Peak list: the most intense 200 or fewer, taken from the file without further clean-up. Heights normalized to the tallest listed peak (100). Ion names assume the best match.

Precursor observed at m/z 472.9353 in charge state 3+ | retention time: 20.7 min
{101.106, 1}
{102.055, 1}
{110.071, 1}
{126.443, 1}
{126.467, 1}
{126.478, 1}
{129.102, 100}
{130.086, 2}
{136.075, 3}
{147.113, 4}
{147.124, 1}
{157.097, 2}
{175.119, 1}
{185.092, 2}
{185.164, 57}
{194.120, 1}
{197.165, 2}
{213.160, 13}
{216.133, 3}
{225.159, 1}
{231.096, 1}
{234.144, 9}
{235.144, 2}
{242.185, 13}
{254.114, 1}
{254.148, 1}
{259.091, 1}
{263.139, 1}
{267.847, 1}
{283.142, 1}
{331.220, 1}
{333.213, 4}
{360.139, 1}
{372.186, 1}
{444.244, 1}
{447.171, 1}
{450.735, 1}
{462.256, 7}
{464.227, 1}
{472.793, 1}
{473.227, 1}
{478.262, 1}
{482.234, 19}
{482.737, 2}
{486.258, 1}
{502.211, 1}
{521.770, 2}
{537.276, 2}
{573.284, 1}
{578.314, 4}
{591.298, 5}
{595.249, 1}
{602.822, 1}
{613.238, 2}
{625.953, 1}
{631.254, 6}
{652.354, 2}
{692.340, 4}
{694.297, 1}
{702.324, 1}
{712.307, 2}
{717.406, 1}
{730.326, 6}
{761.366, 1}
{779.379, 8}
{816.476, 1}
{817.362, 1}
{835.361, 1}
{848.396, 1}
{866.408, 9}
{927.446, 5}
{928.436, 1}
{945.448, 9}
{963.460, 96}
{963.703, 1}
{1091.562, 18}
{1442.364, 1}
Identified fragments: y1 +K at 147.113, y2 +S at 234.144, y3 +V at 333.213, y4 +E at 462.256, y5 +E at 591.298, y6 +T at 692.340, y7 +S at 779.379, y8 +S at 866.408, y9 +P at 963.460, y9^2 at 482.234, y10 +K at 1091.562, y11^2 +L at 602.822, y12^2 +V at 652.354, b2 +LV at 213.160, y1-18 at 129.102, y1-17 at 130.086, y2-18 at 216.133, y4-18 at 444.244, y5-18 at 573.284, y7-18 at 761.366, y8-18 at 848.396, y9-18 at 945.448, y10-18^2 at 537.276, a2 at 185.164, internal-PS-28 at 157.097, internal-PS at 185.092, internal-TE at 231.096, internal-LK at 242.185, internal-EE at 259.091, internal-TEE at 360.139, internal-STEE at 447.171, internal-PSSTE at 502.211, internal-PSSTEE at 631.254, immonium K at 101.106, immonium E at 102.055, y9^2+i at 482.737
Peptide call: LVLKPSSTEEVSK
P(correct): 99%
Modified residues: none
Precursor error: -2.2 ppm
Matched intensity: 88%
Bonds covered: 12 of 12
Organism: Sordaria macrospora

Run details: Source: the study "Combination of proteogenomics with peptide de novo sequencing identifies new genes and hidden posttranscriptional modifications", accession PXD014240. The sample was prepared from Sordaria macrospora. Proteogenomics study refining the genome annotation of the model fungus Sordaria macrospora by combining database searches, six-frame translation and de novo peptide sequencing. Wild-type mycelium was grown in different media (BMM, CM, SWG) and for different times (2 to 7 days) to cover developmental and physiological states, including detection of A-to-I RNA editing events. Recorded for this sample: strain: R19027 (wild type); genotype: wild type; genome: PRJNA391581; material: mycelium; time: 7 days; medium: BMM liquid medium; method: trypsin digestion, pH 8. The enzyme used for digestion was trypsin.